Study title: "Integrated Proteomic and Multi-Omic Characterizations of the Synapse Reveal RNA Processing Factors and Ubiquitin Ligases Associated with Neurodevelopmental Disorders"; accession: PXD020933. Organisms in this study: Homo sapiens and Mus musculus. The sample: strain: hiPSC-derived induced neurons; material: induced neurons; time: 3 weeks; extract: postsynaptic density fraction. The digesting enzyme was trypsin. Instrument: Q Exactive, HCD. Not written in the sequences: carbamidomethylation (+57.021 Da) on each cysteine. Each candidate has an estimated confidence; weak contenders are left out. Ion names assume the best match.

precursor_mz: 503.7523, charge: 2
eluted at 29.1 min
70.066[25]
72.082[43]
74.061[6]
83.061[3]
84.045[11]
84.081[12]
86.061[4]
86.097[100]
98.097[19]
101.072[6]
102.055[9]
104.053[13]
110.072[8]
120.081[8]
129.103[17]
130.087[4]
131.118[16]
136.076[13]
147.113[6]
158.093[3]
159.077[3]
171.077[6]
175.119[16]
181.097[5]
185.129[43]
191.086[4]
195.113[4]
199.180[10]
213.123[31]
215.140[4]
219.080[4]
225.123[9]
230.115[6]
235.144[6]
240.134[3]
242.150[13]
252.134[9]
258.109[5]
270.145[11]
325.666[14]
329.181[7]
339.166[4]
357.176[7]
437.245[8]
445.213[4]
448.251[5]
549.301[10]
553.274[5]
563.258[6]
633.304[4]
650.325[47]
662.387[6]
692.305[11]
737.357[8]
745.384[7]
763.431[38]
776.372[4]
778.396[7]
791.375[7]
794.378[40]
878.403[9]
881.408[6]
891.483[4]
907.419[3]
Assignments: 70.066 [imm P]; 72.082 [imm V]; 98.097 [a1]; 120.081 [imm F]; 158.093 [y1-NH3]; 175.119 [y1]; 185.129 [a2]; 195.113 [b2-H2O]; 213.123 [b2]; 242.150 [a3]; 252.134 [b3-H2O]; 270.145 [b3]; 325.666 [y6++]; 329.181 [a4]; 339.166 [b4-H2O]; 357.176 [b4]; 553.274 [y5]; 633.304 [y6-NH3]; 650.325 [y6]; 737.357 [y7]; 776.372 [y8-H2O]; 794.378 [y8]; 881.408 [y9]
Plausible peptides: {"(+26.02)-VSGSPSSGFR": "moderate, 80%"}
Precursor neutral mass: 1005.490 Da